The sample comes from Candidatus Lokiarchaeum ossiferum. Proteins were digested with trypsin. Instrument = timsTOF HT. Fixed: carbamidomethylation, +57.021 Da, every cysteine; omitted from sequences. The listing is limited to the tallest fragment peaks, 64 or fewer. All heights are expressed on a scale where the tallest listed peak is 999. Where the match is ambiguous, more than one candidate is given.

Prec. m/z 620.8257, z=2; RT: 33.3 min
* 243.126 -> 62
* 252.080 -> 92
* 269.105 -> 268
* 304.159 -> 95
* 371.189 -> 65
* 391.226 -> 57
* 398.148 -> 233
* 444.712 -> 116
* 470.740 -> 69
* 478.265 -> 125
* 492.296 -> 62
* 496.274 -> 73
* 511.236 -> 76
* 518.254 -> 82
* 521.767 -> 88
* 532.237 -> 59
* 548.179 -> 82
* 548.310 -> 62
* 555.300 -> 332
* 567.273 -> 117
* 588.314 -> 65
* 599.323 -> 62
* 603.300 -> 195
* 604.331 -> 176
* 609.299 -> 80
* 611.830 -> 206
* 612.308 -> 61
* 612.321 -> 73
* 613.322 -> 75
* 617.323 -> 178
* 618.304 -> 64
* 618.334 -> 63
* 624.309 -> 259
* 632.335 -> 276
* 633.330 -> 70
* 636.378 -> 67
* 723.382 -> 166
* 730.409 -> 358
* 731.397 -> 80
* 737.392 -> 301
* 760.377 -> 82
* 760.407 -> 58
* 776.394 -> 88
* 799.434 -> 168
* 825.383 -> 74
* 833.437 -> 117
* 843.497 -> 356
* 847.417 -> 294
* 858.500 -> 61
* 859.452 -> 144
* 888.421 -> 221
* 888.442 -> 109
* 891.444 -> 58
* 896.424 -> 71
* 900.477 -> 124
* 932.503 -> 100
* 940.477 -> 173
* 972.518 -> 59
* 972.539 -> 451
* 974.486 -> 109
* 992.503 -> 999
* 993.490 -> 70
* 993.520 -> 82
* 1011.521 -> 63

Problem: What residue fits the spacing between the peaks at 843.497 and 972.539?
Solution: They sit 129.042 apart, and that matches glutamate (E) (residue mass 129.043).

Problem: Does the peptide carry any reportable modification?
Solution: Modifications to report: none.

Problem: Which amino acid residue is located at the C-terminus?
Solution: R, arginine.

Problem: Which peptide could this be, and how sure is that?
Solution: MHEILVVDER
Posterior probability: 99%
Competing matches: none

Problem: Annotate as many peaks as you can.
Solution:
| m/z | ion |
|---|---|
| 972.539 | y8 |
| 730.409 | y6 |
| 843.497 | y7 |
| 555.300 | y9(2+) |
| 269.105 | b2 |
| 624.309 | b5 |
| 398.148 | b3 |
| 617.323 | y5 |
| 723.382 | b6 |
| 478.265 | y8-NH3(2+) |
| 304.159 | y2 |
| 518.254 | y4 |
| 511.236 | b4 |
| 599.323 | y5-H2O |
| 612.308 | prec-NH3(2+) |

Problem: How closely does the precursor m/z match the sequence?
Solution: Compared with the calculated m/z (620.8214), the error amounts to +7.0 ppm.

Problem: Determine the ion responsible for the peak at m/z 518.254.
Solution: Ion: y4. m/z: 518.254. Corresponds to the last 4 residues (VDER), charge 1+.

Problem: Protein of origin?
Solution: Ion-translocating oxidoreductase complex subunit B (NEF87_000183, A0ABY6HK50), residues 13 to 22.

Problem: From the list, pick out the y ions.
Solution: y2, y4, y5, y6, y7, y8 and y9.